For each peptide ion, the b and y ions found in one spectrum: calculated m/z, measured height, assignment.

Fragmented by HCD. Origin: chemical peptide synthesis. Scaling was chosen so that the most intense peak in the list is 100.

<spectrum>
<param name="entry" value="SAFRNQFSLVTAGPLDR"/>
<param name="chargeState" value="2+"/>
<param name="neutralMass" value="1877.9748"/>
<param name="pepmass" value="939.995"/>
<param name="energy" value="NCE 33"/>
<mz>159.076 175.119 290.146 306.145 462.246 469.728 500.283 557.304 575.804 576.289 626.328 628.341 690.357 704.347 729.389 787.426 828.457 851.416 860.960 938.448 941.541 1028.573 1051.532 1150.600 1175.642 1251.648 1303.700 1322.685 1379.707 1417.743 1704.870</mz>
<int>5 100 6 4 16 2 9 22 3 10 4 19 4 5 29 7 19 6 9 6 15 34 15 17 36 13 15 17 26 33 68</int>
<label>"b2" "y1" "y2" "b3" "b4" "b8 2+" "y4" "y5" "b10 2+" "b5" "b11 2+" "y6" "b13 2+" "b6" "y7" "y14 2+" "y8" "b7" "y15 2+" "b8" "y9" "y10" "b9" "b10" "y11" "b11" "y12" "b12" "b13" "y13" "b16"</label>
</spectrum>

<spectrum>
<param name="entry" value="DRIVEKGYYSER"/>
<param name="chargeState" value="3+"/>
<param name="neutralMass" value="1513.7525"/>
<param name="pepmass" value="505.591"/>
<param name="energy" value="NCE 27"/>
<mz>175.119 272.135 277.632 304.162 359.164 371.216 385.219 387.674 391.194 399.727 451.722 481.259 484.288 516.243 554.257 562.790 565.777 606.306 613.330 622.320 670.828 717.320 741.425 774.342 798.447 902.437 1031.479</mz>
<int>17 7 4 4 5 5 9 5 38 28 28 28 39 3 100 5 3 1 83 8 4 32 30 87 5 4 2</int>
<label>"y1" "b2" "y4 2+" "y2" "y5 2+" "b6 2+" "b3" "y6 2+" "y3" "b7 2+" "y7 2+" "b8 2+" "b4" "y8 2+" "y4" "b9 2+" "y9 2+" "b10 2+" "b5" "y10 2+" "b11 2+" "y5" "b6" "y6" "b7" "y7" "y8"</label>
</spectrum>

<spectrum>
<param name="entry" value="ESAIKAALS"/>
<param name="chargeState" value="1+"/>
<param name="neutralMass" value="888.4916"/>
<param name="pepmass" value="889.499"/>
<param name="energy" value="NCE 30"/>
<mz>288.119 401.203 489.303 529.298 600.335 602.387 671.372 784.456</mz>
<int>86 53 55 10 90 9 100 63</int>
<label>"b3" "b4" "y5" "b5" "b6" "y6" "b7" "b8"</label>
</spectrum>

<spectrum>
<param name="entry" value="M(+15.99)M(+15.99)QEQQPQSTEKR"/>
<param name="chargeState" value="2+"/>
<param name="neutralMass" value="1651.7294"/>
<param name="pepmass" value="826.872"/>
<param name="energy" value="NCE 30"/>
<mz>175.119 295.078 303.214 423.137 432.257 533.304 552.179 620.336 679.837 680.238 748.395 808.296 845.448 973.506 1101.565 1230.607 1358.666</mz>
<int>13 17 12 9 6 7 11 12 10 9 4 15 100 24 22 16 18</int>
<label>"y1" "b2" "y2" "b3" "y3" "y4" "b4" "y5" "y11 2+" "b5" "y6" "b6" "y7" "y8" "y9" "y10" "y11"</label>
</spectrum>

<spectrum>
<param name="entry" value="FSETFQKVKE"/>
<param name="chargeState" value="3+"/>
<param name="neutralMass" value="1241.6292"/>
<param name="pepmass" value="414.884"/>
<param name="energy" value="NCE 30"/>
<mz>148.060 235.108 276.155 316.192 364.150 375.224 389.727 440.250 465.198 503.319 504.772 548.295 631.377 778.446 879.493</mz>
<int>48 27 95 10 4 30 28 77 13 71 25 100 56 53 75</int>
<label>"y1" "b2" "y2" "y5 2+" "b3" "y3" "y6 2+" "y7 2+" "b4" "y4" "y8 2+" "b9 2+" "y5" "y6" "y7"</label>
</spectrum>